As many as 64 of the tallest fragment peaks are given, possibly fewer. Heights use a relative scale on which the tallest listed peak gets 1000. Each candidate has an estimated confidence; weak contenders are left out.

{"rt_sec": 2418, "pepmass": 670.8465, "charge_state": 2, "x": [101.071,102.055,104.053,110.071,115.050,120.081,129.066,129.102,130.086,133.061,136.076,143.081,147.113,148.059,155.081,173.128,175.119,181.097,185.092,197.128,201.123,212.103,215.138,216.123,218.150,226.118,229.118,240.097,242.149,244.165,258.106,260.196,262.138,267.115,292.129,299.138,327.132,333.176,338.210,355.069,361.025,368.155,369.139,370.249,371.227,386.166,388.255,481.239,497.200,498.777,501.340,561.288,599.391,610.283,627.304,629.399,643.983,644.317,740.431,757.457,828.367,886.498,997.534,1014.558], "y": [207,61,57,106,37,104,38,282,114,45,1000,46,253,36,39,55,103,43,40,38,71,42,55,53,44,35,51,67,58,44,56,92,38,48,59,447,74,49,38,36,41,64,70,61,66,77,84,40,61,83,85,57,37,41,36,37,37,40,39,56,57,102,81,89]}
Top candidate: YYQEQQIQIK
Confidence in the match: firm
Competing matches: n/a
Calculated monoisotopic mass: 1339.6772 Da
Precursor error: +0.9 ppm
Intensity explained: 63%
Order taken from the database: none
Labelled peaks:
m/z 147.113: y1
m/z 260.196: y2
m/z 388.255: y3
m/z 501.340: y4
m/z 629.399: y5
m/z 757.457: y6
m/z 886.498: y7
m/z 1014.558: y8
m/z 327.132: b2
m/z 129.102: y1-H2O
m/z 130.086: y1-NH3
m/z 371.227: y3-NH3
m/z 740.431: y6-NH3
m/z 997.534: y8-NH3
m/z 498.777: y8-H2O^2+
m/z 299.138: a2
m/z 242.149: int QI
m/z 292.129: int YQ
m/z 368.155: int QEQ-H2O
m/z 386.166: int QEQ
m/z 101.071: immonium Q
m/z 102.055: immonium E
m/z 136.076: immonium Y

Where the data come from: The material is from Drosophila melanogaster. enzyme=trypsin. Instrument: Q Exactive, HCD.